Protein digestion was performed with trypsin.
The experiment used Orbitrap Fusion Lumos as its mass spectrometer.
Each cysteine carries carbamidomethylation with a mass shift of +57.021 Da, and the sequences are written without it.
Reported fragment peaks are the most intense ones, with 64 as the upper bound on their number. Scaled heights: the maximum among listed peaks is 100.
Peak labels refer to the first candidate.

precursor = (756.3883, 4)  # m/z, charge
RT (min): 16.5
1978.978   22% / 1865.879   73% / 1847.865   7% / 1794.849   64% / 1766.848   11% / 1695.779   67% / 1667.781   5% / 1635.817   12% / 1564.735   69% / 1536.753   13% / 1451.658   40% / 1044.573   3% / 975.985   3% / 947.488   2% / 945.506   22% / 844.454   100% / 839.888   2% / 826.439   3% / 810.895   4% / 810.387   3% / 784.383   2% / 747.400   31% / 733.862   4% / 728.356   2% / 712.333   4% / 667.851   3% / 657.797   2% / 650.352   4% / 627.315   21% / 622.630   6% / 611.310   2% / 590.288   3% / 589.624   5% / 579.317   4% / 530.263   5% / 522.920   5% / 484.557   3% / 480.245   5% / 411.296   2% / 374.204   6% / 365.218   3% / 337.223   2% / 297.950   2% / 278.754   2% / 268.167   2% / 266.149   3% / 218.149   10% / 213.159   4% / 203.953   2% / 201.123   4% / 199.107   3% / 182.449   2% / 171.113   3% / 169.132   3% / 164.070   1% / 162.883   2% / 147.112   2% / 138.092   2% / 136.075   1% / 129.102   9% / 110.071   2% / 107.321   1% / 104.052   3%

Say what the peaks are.
* 844.454 = y8+
* 1865.879 = b17+
* 1564.735 = b14+
* 1695.779 = b15+
* 1794.849 = b16+
* 1451.658 = b13+
* 747.400 = y7+
* 1978.978 = b18+
* 945.506 = y9+
* 627.315 = internal PPAVFD
* 1536.753 = a14+
* 1766.848 = a16+
* 218.149 = y2+
* 129.102 = y1-H2O+
* 1847.865 = b17-H2O+
* 374.204 = y7++
* 622.630 = b17+++
* 480.245 = y4+
* 530.263 = internal PAVFD
* 1667.781 = a15+
* 579.317 = y5+
* 650.352 = y6+
* 201.123 = y2-NH3+
* 213.159 = internal LV
* 365.218 = internal PPAV
* 104.052 = immonium M
* 171.113 = internal VA
* 484.557 = b13+++
* 1044.573 = y10+
* 826.439 = y8-H2O+
* 199.107 = internal TP
* 266.149 = internal PPA
* 657.797 = b12++
* 147.112 = y1+
* 110.071 = immonium H
* 839.888 = b15-NH3++
* 268.167 = internal PAV

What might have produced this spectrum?
- DDLKGDLSGHFEHLMVALVTPPAVFDAK (99%)

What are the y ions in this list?
y1, y2, y4, y5, y6, y7, y8, y9 and y10.

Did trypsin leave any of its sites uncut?
Missed cleavage count: 1; located after K4.

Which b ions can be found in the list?
b12, b13, b14, b15, b16, b17 and b18.

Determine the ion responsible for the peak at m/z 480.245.
The ion at m/z 480.245 is y4+, corresponding to the last 4 residues (FDAK), charge 1+.